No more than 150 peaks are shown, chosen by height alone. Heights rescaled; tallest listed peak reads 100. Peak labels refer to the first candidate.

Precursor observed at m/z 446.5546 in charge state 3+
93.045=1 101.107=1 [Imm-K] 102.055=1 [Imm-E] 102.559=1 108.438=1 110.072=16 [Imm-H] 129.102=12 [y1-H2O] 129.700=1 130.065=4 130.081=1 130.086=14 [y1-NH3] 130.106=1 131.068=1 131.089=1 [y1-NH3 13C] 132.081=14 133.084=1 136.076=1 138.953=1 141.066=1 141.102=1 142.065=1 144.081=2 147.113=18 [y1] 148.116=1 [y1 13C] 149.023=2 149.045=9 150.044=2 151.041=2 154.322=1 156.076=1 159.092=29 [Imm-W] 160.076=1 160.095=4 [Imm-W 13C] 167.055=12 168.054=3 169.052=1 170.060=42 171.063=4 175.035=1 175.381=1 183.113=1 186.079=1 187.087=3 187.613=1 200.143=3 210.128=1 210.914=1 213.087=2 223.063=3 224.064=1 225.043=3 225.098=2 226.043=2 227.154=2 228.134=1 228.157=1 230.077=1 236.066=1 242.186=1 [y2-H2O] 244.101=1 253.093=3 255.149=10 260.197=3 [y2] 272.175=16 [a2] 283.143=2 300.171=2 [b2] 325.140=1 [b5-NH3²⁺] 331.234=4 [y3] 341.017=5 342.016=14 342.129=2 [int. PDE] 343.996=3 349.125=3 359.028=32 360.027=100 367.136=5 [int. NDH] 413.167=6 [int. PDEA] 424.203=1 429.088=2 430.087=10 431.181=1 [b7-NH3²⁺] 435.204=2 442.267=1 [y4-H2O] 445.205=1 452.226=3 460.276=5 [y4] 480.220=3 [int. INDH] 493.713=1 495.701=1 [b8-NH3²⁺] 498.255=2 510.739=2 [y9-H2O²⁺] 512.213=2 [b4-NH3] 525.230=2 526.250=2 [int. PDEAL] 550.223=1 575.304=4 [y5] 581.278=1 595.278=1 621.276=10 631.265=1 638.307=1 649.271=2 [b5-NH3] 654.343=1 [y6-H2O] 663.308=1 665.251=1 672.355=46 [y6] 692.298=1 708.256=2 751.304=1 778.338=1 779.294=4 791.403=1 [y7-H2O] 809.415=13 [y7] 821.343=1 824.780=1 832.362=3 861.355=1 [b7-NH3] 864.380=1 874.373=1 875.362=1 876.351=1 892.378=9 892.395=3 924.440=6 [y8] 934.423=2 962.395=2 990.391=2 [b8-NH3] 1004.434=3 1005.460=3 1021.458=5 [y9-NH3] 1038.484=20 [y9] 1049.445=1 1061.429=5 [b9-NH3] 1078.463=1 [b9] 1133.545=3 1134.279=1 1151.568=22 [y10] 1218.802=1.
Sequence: WINDHPDEALK [0.99]
Chemical formula: C60H88N16O19 | Theoretical neutral mass: 1336.6412 Da | Explained intensity: 42% | Bonds covered: 10 of 10 | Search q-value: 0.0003 | Taxon: Nitrososphaera viennensis | Precursor neutral mass: 1336.642 Da | Order not shown by the fragments: none

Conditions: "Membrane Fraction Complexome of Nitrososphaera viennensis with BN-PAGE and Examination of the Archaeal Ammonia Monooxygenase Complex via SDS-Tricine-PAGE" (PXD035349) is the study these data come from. Derived from Nitrososphaera viennensis EN76. The sample: strain: EN76; material: membrane fraction; medium: freshwater medium with ammonium chloride and pyruvate; setting: continuous bioreactor culture; extract: n-dodecyl-beta-D-maltoside solubilised membrane proteins, gel bands. The enzyme used for digestion was trypsin. The instrument in this experiment was Q Exactive HF. Fragment peaks have been charge-reduced to 1+ wherever their charge could be determined.